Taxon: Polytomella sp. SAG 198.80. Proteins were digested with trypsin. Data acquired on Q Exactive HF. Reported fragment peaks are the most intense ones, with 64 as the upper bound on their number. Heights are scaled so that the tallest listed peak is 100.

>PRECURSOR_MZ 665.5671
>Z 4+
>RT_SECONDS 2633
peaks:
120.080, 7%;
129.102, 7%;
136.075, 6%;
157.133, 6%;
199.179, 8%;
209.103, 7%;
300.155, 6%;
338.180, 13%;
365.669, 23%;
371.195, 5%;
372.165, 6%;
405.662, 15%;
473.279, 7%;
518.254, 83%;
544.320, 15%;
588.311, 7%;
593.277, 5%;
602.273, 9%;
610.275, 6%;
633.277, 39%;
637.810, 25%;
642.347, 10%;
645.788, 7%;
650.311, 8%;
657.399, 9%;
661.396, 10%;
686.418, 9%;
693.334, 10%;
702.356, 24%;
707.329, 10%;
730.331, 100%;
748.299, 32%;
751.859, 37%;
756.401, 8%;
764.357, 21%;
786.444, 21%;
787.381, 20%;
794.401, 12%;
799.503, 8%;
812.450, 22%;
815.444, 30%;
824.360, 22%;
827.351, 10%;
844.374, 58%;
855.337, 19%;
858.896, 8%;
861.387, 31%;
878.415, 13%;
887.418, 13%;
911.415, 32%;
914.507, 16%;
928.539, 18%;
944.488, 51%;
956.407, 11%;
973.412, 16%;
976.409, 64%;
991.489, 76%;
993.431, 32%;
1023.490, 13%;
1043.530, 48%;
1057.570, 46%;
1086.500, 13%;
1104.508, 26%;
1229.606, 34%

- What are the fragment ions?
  {"120.080": "immonium F", "136.075": "immonium Y", "209.103": "b(2)", "300.155": "AID internal", "365.669": "y(6)(2+)", "372.165": "b(3)", "518.254": "y(4)", "593.277": "b(10)-H2O(2+)", "633.277": "b(5)", "637.810": "b(11)(2+)", "693.334": "y(12)(2+)", "730.331": "y(6)", "748.299": "b(6)", "751.859": "b(13)(2+)", "787.381": "b(14)(2+)", "827.351": "y(7)-NH3", "844.374": "y(7)", "861.387": "b(7)", "956.407": "y(8)-NH3", "973.412": "y(8)", "976.409": "b(8)", "1086.500": "y(9)", "1104.508": "b(9)"}

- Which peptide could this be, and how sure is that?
  HAYFNDLDKVAIDALENPDVRDE
How sure: high, 99%

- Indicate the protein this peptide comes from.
  cyclin-dependent kinase (PPAR00522_LOCUS17380, A0A7S0YKV0, Polytomella parva), residues 292 to 314.

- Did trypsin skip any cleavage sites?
  2 (after K9 and R21).

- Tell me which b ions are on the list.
  b2, b3, b5, b6, b7, b8, b9, b11, b13 and b14.